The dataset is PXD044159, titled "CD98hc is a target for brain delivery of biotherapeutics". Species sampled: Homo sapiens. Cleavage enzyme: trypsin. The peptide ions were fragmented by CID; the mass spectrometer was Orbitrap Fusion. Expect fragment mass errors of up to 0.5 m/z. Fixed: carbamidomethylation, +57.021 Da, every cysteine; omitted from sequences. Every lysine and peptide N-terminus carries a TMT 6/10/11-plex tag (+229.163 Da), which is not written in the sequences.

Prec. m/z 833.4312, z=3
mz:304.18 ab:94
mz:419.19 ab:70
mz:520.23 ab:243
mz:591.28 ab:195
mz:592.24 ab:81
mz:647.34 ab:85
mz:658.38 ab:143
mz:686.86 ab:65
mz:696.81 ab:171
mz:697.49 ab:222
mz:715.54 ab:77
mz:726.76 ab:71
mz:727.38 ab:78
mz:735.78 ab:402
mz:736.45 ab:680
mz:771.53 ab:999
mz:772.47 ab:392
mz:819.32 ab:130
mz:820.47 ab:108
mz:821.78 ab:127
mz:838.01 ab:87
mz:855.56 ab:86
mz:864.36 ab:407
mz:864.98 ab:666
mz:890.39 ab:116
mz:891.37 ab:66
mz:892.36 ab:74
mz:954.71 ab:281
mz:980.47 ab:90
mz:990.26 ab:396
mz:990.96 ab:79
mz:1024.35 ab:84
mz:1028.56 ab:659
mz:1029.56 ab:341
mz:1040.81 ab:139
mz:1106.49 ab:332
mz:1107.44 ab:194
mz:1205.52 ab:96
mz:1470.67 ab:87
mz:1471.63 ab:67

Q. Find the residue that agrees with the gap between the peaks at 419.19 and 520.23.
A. The difference is 101.04, which corresponds to threonine (T), residue mass 101.05.

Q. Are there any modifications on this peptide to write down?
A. None to report.

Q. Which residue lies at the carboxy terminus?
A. Arginine, i.e. R.

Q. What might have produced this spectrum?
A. LSVEIPCPPAVSEADLATDER [0.90]

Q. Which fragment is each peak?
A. 771.53 = b5, 1028.56 = b7, 864.36 = y16²⁺, 735.78 = y14²⁺, 990.26 = b17²⁺, 772.47 = b5 13C, 1029.56 = b7 13C, 1106.49 = y10, 954.71 = b16²⁺, 520.23 = y4, 591.28 = y5, 1107.44 = y10 13C, 696.81 = b11²⁺, 658.38 = b4, 1040.81 = b18²⁺, 819.32 = y7, 890.39 = y8, 1205.52 = y11, 304.18 = y2, 1470.67 = y14, 855.56 = y16-H2O²⁺, 647.34 = b10²⁺, 592.24 = y5 13C, 726.76 = y14-H2O²⁺, 419.19 = y3, 1471.63 = y14 13C, 891.37 = y8 13C

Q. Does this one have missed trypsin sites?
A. None were missed.

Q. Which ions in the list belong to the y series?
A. y2, y3, y4, y5, y7, y8, y10, y11, y14 and y16.

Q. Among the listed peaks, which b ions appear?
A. b4, b5, b7, b10, b11, b16, b17 and b18.